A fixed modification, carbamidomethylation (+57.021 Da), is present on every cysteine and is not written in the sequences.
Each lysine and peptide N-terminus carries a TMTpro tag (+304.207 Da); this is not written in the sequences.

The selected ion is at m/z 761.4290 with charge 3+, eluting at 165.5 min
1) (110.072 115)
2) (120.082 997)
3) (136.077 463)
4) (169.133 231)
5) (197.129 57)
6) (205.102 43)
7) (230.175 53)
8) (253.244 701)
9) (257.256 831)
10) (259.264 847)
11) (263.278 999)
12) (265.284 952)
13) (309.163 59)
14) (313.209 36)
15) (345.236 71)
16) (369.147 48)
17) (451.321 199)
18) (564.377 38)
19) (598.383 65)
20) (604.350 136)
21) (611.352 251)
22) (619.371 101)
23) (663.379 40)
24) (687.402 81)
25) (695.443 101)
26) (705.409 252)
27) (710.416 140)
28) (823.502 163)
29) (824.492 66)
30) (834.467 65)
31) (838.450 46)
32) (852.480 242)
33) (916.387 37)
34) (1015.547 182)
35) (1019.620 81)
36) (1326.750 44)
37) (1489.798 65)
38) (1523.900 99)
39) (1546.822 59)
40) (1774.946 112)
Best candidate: EGITFYFTPVLVCK
P(correct): 99%
PTMs: only the fixed ones
Chemical formula: C96[13C]14H170N18[15N]4O27S
Precursor error: -1.1 ppm
Matched intensity: 34%
Cleavages seen: 8 of 13
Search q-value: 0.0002
Precursor neutral mass: 2281.265 Da
Fragment annotation:
120.082 Imm-F
136.077 Imm-Y
451.321 y1
611.352 y2
687.402 b4-H2O
705.409 b4
710.416 y3
823.502 y4
834.467 b5-H2O
852.480 b5
1015.547 b6
1019.620 y6
Probably co-isolated: SINPLGGFVHYGEVTNDFVMLK, 4+, precursor 762.16. Ions: b3 619.371, y3 695.443, b10 1326.750, b14 1774.946

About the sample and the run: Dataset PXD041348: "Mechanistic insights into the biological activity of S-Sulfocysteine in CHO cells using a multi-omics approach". The analysed material came from Cricetulus griseus. Proteolytic enzyme: trypsin. Instrument for these spectra: timsTOF Pro.